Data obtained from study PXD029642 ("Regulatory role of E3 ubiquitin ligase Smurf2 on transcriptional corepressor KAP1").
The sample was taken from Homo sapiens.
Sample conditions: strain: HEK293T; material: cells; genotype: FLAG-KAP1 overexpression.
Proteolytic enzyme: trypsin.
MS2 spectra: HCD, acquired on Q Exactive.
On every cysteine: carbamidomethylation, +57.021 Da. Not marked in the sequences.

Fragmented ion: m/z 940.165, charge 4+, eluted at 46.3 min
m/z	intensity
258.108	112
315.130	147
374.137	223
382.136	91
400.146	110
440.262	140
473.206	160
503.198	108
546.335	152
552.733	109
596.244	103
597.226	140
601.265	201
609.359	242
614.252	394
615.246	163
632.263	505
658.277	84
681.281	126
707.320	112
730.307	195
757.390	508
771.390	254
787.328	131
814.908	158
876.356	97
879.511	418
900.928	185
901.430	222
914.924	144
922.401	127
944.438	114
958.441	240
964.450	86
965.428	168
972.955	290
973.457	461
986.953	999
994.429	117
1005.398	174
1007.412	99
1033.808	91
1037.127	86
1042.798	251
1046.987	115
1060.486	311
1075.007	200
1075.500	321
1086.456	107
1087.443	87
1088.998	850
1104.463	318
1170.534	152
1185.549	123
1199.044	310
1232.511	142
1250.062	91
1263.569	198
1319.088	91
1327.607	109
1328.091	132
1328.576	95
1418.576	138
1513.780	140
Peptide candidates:
1) QGSGSSQPM[Oxidation]EVQEGYGFGS[Formyl]GDDPYSSAEPHVSGVKR [very weak, 35%]
Observed mass: 3756.631 Da
Ion assignments: 258.11 [internal QE] | 315.13 [internal QEG] | 374.14 [internal PM[Oxidation]E] | 400.15 [b5-NH3] | 440.26 [y8++] | 473.21 [internal PM[Oxidation]EV] | 546.34 [y5] | 601.27 [internal PM[Oxidation]EVQ] | 614.25 [b7-H2O] | 615.25 [b7-NH3] | 632.26 [b7] | 707.32 [y20+++] | 730.31 [internal PM[Oxidation]EVQE] | 757.39 [y14++] | 814.91 [y15++] | 876.36 [b9] | 879.51 [y8] | 900.93 [y17++] | 901.43 [y17++ isotope] | 958.44 [y18++] | 986.95 [y19++] | 1005.40 [b10] | 1042.80 [y29+++] | 1060.49 [y20++] | 1086.46 [b11-H2O] | 1087.44 [b11-NH3] | 1089.00 [y21++] | 1104.46 [b11] | 1170.53 [y22++] | 1199.04 [y23++] | 1232.51 [b12] | 1263.57 [y24++] | 1319.09 [y25-NH3++] | 1327.61 [y25++] | 1418.58 [b14] | 1513.78 [y14]